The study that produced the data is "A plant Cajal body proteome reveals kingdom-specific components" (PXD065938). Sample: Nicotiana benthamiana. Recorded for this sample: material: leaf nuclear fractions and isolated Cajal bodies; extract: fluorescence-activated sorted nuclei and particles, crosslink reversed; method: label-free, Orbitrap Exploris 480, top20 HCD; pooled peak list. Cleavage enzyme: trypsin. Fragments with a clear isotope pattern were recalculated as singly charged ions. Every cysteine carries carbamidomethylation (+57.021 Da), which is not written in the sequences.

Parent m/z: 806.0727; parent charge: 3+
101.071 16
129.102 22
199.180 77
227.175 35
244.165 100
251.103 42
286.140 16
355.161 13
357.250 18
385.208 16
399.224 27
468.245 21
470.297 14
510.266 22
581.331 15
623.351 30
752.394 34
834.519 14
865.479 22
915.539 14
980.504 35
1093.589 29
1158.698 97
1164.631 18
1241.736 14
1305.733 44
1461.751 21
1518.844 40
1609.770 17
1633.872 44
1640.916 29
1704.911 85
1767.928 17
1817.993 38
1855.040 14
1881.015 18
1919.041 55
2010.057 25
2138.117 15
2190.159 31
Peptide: DYQELM[Oxidation]NTKLALDLEIATYR (0.99)
Modifications: oxidation on M6; Molecular formula: C106H170N26O36S; Mass error: -1.2 ppm; Bond coverage: 11 of 19; From protein: Keratin, type II cytoskeletal 1 (KRT1, P04264); Protein positions: 464-483; Stretches of unproven order: D1-Y2, M6-L10, A17-R20
Interpreted peaks:
510.266,y(4)
623.351,y(5) +I
752.394,y(6) +E
865.479,y(7) +L
980.504,y(8) +D
1093.589,y(9) +L
1164.631,y(10) +A
1767.928,y(15)
1881.015,y(16) +L
2010.057,y(17) +E
2138.117,y(18) +Q
251.103,a(2)
101.071,immonium Q